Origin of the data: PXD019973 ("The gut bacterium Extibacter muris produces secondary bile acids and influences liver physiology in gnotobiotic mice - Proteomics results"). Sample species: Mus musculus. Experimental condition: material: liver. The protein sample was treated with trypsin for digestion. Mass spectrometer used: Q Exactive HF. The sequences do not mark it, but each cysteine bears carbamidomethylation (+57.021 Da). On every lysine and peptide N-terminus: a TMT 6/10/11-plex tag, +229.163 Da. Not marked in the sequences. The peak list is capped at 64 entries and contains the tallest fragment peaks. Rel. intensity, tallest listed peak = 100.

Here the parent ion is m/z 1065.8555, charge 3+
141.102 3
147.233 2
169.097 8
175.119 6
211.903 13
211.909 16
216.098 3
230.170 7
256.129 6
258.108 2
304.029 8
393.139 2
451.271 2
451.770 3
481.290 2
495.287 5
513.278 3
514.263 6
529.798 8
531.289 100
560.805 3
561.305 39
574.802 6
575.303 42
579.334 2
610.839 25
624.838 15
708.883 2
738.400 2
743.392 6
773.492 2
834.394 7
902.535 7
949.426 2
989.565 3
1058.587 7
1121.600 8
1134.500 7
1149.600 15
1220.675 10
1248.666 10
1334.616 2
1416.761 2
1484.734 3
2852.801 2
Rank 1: GKEESCVPASQETSLGQDTSDPASTR (high)
Formula: C124[13C]8H217N35[15N]2O52S
Calculated mass: 3194.5403 Da
Precursor mass error: +1.4 ppm
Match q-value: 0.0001
From protein: A-kinase anchor protein 1, mitochondrial (Akap1, O08715)
Protein positions: 347-372
Taxon: Mus musculus
Neutral mass: 3194.545 Da
Residues whose order the peaks leave open: G1-E3, P8-A9, S10-T13, S14-L15, G16-Q17, T19-D21, P22-T25
Annotation: PA-CO internal (141.102), PA internal (169.097), y1 (175.119), SQ internal (216.098), intact tag (230.170), PAS internal (256.129), QE internal (258.108), b4^2 (451.770), b5^2 (495.287), y5-H2O (513.278), y5-NH3 (514.263), y5 (531.289), b6^2 (575.303), b7^2 (624.838), b9^2 (708.883), b10-H2O^2 (743.392), b3 (773.492), y8 (834.394), b4 (902.535), y9 (949.426), b5 (989.565), a6 (1121.600), y11 (1134.500), b6 (1149.600), a7 (1220.675), b7 (1248.666), y13 (1334.616), b9 (1416.761)